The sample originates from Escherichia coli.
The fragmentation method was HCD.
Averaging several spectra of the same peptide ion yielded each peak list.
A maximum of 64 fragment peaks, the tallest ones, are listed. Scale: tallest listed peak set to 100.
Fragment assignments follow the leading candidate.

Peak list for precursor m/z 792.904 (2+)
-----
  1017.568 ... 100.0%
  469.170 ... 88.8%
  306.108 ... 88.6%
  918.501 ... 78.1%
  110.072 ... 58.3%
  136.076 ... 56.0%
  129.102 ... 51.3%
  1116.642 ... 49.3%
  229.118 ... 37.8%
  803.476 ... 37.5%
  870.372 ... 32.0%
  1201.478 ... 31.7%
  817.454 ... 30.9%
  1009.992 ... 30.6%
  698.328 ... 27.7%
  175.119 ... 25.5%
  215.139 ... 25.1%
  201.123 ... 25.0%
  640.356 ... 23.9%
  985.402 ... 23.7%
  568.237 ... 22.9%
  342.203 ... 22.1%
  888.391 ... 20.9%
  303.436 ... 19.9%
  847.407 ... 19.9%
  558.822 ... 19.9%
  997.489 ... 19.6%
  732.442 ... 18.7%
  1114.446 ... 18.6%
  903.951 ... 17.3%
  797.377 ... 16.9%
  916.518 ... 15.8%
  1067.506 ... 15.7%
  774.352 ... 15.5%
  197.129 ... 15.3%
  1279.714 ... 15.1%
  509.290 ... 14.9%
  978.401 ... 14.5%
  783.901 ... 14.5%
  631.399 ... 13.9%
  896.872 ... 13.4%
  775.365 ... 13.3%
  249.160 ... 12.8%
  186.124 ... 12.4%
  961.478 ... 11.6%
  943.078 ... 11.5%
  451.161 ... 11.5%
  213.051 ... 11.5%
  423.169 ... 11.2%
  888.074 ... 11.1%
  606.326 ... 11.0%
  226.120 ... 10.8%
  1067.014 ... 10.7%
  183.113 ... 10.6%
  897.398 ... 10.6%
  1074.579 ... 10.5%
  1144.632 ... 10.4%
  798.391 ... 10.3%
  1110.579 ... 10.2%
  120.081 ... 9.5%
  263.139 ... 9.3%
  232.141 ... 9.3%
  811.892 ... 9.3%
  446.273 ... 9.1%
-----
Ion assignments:
mz,ion
175.119,y1
232.141,y2
446.273,y4
631.399,y6
732.442,y7
803.476,y8
918.501,y9
1017.568,y10
509.290,y10++
1116.642,y11
558.822,y11++
1279.714,y12
640.356,y12++
306.108,b2
469.170,b3
568.237,b4
451.161,b3-H2O
783.901,p-H2O++
186.124,int. GK
197.129,int. TL-H2O
215.139,int. TL
263.139,int. YV
136.076,Y immonium
Assignment: DW[+3.9949]YVVDATGKTLGR
ID confidence: 0.99
Modifications: oxidation to kynurenine on W2 | Share of listed intensity explained: 49% | Cleavages seen: 10 of 13 | Organism: Escherichia coli | Order not fixed by the main ion series: D1-W2, G9-K10, T11-L12